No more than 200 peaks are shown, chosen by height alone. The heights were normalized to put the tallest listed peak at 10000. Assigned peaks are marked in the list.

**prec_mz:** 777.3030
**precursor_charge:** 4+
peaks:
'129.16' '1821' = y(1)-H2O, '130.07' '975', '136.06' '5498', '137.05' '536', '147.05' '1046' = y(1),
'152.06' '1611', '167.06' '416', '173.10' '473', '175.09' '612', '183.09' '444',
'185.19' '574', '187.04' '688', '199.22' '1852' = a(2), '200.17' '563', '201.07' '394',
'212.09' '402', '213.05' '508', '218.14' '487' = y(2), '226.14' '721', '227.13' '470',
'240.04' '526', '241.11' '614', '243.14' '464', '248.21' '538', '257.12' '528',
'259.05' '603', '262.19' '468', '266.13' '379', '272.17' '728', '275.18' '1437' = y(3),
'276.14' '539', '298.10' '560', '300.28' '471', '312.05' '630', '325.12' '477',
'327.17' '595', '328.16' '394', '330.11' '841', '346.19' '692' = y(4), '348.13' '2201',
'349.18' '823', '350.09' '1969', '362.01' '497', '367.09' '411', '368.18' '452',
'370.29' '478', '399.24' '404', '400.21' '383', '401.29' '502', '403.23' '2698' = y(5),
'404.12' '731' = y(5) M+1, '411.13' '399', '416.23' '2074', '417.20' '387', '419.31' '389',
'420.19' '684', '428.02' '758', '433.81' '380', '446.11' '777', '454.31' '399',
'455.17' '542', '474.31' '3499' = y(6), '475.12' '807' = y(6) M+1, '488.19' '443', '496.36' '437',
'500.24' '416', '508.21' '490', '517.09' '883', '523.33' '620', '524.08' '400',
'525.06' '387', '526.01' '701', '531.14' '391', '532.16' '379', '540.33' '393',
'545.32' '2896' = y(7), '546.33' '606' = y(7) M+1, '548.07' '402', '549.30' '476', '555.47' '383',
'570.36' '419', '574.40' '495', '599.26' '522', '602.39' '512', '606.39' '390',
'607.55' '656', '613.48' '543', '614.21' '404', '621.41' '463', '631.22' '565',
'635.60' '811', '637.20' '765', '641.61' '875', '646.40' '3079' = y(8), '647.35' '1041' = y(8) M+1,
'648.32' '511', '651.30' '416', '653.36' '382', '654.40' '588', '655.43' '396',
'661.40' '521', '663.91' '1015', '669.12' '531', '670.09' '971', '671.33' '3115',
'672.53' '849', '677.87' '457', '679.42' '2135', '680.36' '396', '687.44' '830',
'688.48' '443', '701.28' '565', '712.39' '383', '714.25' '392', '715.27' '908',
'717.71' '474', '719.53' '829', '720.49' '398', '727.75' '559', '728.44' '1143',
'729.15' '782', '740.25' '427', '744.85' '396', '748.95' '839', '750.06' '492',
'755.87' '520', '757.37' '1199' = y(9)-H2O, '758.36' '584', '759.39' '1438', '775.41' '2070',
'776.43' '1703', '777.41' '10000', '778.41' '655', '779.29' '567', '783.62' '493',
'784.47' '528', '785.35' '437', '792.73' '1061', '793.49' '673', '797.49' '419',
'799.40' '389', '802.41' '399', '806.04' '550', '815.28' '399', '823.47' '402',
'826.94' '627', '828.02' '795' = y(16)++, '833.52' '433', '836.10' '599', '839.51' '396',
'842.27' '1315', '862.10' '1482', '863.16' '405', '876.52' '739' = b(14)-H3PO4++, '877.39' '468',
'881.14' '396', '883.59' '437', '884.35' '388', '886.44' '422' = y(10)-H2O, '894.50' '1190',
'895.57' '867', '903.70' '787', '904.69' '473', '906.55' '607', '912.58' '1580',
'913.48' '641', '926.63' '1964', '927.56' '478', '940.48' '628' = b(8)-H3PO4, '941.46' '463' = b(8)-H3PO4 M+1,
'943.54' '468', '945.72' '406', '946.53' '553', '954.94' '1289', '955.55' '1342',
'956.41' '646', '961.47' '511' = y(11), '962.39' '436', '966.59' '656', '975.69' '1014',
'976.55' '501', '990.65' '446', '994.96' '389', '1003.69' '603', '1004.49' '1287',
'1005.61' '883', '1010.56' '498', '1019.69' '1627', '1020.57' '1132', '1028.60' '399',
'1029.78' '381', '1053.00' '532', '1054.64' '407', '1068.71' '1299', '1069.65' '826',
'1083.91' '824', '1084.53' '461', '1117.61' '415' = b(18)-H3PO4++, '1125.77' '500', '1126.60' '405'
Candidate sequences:
1) LIEDERS(+79.97)DREETES(+79.97)S(+79.97)EGEETAAGAGAK, 0.50
2) LIEDERSDREET(+79.97)ES(+79.97)S(+79.97)EGEETAAGAGAK, 0.15
3) LIEDERS(+79.97)DREET(+79.97)ESS(+79.97)EGEETAAGAGAK, 0.15
4) LIEDERS(+79.97)DREET(+79.97)ES(+79.97)SEGEETAAGAGAK, 0.10
Measured neutral mass: 3105.183 Da

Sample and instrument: Species: Mus musculus. Instrument: Orbitrap Fusion Lumos. Fragment m/z values are accurate only to about 0.5.